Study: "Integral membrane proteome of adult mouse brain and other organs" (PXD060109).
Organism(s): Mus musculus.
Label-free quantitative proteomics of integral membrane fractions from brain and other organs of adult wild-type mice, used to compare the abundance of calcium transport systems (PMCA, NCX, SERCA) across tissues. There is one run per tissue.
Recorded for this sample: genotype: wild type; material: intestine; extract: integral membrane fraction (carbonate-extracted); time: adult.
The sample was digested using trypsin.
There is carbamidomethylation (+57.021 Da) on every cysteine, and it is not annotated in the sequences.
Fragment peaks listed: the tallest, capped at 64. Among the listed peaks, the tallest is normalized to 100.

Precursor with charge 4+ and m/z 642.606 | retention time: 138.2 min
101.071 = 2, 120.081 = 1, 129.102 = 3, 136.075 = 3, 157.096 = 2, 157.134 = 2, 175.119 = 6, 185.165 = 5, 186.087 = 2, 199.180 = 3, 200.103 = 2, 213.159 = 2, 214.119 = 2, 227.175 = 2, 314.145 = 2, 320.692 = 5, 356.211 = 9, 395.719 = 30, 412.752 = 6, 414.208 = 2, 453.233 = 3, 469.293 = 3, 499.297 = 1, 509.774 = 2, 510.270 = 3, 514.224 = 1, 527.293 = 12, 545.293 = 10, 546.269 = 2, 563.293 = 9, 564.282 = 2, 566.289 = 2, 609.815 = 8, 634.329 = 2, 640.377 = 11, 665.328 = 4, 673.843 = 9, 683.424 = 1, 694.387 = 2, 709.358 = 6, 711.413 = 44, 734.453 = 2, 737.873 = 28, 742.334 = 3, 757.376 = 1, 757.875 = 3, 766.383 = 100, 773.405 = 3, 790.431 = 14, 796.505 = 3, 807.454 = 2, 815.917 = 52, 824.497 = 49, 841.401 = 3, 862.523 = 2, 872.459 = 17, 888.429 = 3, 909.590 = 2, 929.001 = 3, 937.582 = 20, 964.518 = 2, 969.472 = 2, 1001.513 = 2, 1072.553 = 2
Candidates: {"KGGGNLLAIIVGGAQEALDARPGAYR": "99%"}
Modified residues: none; Calculated monoisotopic mass: 2566.3980 Da; Share of listed intensity explained: 96%; Bond coverage: 17 of 25; Protein match: 2-acylglycerol O-acyltransferase 2 (Mogat2, Q80W94); Residues: 175-200; Precursor neutral mass: 2566.395 Da; Order taken from the database: K1-N5, A20-R21, P22-Y25
Ion assignments: immonium Q 101.071 | VG-CO internal 129.102 | immonium Y 136.075 | VG internal 157.096 | y_1 175.119 | IV-CO internal 185.165 | GGA internal 186.087 | LL-CO internal 199.180 | AQ internal 200.103 | IV internal 213.159 | VGG internal 214.119 | LL internal 227.175 | GGAQ internal 314.145 | b_7++ 320.692 | b_8++ 356.211 | y_7++ 395.719 | b_9++ 412.752 | b_5 414.208 | y_8++ 453.233 | b_10++ 469.293 | a_6 499.297 | y_9++ 509.774 | b_6-NH3 510.270 | b_6 527.293 | y_10++ 545.293 | y_5-NH3 546.269 | y_5 563.293 | y_11++ 609.815 | b_7 640.377 | y_12-NH3++ 665.328 | y_12++ 673.843 | a_8 683.424 | b_8-NH3 694.387 | y_13++ 709.358 | b_8 711.413 | y_14++ 737.873 | y_15-H2O++ 757.376 | y_15-NH3++ 757.875 | y_15++ 766.383 | y_7-NH3 773.405 | y_7 790.431 | a_9 796.505 | y_16++ 815.917 | b_9 824.497 | y_17++ 872.459 | y_8-NH3 888.429 | a_10 909.590 | y_18++ 929.001 | b_10 937.582 | y_19++ 964.518 | y_9-NH3 1001.513 | y_10-NH3 1072.553